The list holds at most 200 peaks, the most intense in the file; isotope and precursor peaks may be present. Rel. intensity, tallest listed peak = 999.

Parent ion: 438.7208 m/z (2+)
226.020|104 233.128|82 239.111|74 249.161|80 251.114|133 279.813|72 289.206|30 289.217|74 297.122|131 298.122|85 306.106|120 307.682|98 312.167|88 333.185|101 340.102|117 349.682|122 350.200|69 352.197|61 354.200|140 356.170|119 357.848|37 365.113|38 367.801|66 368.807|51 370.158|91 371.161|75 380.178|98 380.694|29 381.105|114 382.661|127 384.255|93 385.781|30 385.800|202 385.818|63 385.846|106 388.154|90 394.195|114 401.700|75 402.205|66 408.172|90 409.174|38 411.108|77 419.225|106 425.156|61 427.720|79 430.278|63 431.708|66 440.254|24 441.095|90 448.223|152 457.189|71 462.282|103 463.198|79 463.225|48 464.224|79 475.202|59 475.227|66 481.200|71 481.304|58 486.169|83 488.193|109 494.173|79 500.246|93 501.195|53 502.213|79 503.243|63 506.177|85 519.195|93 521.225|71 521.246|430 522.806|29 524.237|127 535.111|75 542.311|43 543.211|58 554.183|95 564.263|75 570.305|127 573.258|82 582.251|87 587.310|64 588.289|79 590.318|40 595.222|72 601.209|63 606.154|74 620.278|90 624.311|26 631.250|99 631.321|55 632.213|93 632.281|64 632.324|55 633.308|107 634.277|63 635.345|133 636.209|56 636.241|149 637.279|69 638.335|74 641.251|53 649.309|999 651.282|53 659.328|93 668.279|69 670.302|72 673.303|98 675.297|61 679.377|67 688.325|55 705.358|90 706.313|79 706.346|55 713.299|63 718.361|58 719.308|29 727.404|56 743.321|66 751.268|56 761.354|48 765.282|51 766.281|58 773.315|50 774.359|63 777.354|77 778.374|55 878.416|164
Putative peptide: VQQGMASR (99%)
Molecular formula: C34H61N13O12S
Calculated monoisotopic mass: 875.4283 Da
Precursor mass error: -1.5 ppm
Bond coverage: 5 of 7
Protein's organism: Caulobacter vibrioides
Neutral mass: 875.427 Da
Stretches of unproven order: A6-R8
Annotation:
649.309	y6
521.246	y5
333.185	y3
380.178	y7-H2O^2
464.224	y4
777.354	y7
632.281	y6-NH3

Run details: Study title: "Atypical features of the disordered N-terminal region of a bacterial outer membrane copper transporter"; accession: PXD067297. The sample originates from Caulobacter vibrioides NA1000. Sample conditions: strain: NA1000; medium: PYE. Proteins were digested with trypsin. The instrument in this experiment was timsTOF Pro.